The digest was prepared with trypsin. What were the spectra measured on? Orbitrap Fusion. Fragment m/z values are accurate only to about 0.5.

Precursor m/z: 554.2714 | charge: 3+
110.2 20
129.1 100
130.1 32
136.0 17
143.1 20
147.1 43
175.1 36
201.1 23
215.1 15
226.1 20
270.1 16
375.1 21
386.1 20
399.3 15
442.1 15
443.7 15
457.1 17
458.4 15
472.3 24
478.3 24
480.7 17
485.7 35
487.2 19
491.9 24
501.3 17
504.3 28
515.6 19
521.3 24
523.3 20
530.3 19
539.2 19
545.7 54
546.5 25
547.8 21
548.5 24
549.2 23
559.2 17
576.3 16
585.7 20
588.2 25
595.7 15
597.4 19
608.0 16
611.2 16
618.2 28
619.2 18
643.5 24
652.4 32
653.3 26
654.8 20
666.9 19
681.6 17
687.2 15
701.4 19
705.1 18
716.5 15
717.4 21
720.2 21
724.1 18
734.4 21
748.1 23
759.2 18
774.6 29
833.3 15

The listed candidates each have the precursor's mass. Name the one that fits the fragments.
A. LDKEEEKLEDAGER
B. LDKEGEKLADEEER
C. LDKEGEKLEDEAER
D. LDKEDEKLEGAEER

C fits best. Count of matched b and y ions: 5 for A, 8 for B, 12 for C and 7 for D.

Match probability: 0.99
Identified fragments: [(175.1, "y1+"), (375.1, "y3+"), (504.3, "y4+"), (588.2, "y10++"), (774.6, "y13++"), (201.1, "a2+"), (548.5, "prec-H2O+++")]